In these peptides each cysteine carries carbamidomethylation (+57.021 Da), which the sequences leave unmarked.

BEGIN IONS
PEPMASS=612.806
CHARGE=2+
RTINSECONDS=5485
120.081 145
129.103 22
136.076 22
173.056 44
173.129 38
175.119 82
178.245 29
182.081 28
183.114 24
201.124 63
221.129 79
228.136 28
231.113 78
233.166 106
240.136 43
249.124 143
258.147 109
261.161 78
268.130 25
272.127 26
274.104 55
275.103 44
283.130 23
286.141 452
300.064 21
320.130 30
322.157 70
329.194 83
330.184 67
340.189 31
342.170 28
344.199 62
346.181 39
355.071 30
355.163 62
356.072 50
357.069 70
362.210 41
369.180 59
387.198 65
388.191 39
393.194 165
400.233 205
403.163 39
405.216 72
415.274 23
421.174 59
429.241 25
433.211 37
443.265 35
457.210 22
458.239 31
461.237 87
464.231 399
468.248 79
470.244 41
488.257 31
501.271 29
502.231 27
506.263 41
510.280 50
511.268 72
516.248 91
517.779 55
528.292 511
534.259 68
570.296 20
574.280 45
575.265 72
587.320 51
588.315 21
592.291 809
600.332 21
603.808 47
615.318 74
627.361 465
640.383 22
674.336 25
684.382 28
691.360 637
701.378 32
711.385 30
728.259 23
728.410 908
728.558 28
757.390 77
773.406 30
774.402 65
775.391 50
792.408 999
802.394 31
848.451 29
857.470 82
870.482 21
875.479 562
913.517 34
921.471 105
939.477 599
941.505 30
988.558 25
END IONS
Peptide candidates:
  GDIFTVQAAM(ox)R, probability 99%
Modified residues: oxidation on M10
Calculated monoisotopic mass: 1223.5969 Da
Explained intensity: 82%
Cleavages seen: 9 of 10
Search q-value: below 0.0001
Fragment assignments:
  120.081 F immonium
  173.056 b(2)
  173.129 internal-TV-CO
  175.119 y(1)
  183.114 internal-TV-H2O
  201.124 internal-TV
  221.129 internal-FT-CO
  228.136 internal-VQ
  231.113 internal-FT-H2O
  233.166 internal-IF-CO
  249.124 internal-FT
  258.147 a(3)
  261.161 internal-IF
  268.130 b(3)-H2O
  286.141 b(3)
  322.157 y(2)
  329.194 y(3)-CH4SO
  344.199 internal-IFT-H2O
  346.181 y(6)++
  362.210 internal-IFT
  388.191 y(7)-NH3++
  393.194 y(3)
  400.233 y(4)-CH4SO
  405.216 a(4)
  433.211 b(4)
  461.237 y(8)-H2O++
  464.231 y(4)
  470.244 y(8)++
  506.263 a(5)
  516.248 b(5)-H2O
  517.779 y(9)-H2O++
  528.292 y(5)-CH4SO
  534.259 b(5)
  575.265 y(5)-NH3
  592.291 y(5)
  603.808 prec-H2O++
  615.318 b(6)-H2O
  627.361 y(6)-CH4SO
  674.336 y(6)-NH3
  691.360 y(6)
  728.410 y(7)-CH4SO
  774.402 y(7)-H2O
  792.408 y(7)
  875.479 y(8)-CH4SO
  921.471 y(8)-H2O
  939.477 y(8)
  988.558 y(9)-CH4SO

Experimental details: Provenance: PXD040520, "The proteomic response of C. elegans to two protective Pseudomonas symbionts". Organism of origin: Caenorhabditis elegans. Sample conditions: material: whole body; genotype: wild type; treatment: Pseudomonas lurida MYb11; time: 12 h post L4 (young adult); medium: peptone-free medium plates. Proteolysis: trypsin. Mass spectrometer Orbitrap Fusion Lumos, fragmentation HCD.